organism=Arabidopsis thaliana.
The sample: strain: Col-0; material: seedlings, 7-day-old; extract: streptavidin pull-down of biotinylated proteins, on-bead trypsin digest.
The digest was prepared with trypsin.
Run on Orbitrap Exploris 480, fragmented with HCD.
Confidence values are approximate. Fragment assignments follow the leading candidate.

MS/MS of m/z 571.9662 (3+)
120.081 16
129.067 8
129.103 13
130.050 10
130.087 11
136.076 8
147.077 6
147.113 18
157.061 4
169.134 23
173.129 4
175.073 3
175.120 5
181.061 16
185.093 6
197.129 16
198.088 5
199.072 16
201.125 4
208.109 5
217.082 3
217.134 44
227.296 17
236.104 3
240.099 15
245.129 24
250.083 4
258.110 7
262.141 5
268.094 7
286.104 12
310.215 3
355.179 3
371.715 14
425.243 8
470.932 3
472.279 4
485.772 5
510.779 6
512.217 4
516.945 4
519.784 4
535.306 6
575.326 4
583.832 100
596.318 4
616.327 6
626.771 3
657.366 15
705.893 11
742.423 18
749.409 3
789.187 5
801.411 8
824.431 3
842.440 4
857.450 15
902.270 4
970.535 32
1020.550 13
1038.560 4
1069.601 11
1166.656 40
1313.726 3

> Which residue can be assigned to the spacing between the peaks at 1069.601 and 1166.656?
The match is proline (P): gap 97.055, residue mass 97.053.

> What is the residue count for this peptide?
A total of 15 residues.

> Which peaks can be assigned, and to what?
147.113 -> y1; 262.141 -> y2; 472.279 -> y4; 742.423 -> y6; 371.715 -> y6++; 970.535 -> y8; 485.772 -> y8++; 1069.601 -> y9; 535.306 -> y9++; 1166.656 -> y10; 583.832 -> y10++; 1313.726 -> y11; 657.366 -> y11++; 705.893 -> y12++; 470.932 -> y12+++; 749.409 -> y13++; 130.050 -> b1; 217.082 -> b2; 857.450 -> b8; 129.103 -> y1-H2O; 130.087 -> y1-NH3; 199.072 -> b2-H2O; 286.104 -> b3-H2O; 147.077 -> SS-CO internal; 157.061 -> SS-H2O internal; 169.134 -> PV-CO internal; 175.073 -> SS internal; 185.093 -> SP internal; 197.129 -> PV internal; 217.134 -> PF-CO internal; 245.129 -> PF internal; 310.215 -> PVL internal; 425.243 -> PVLD internal; 120.081 -> immonium F

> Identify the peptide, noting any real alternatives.
[+42.0106]-SSSPFPVLDNRPIDK - 0.99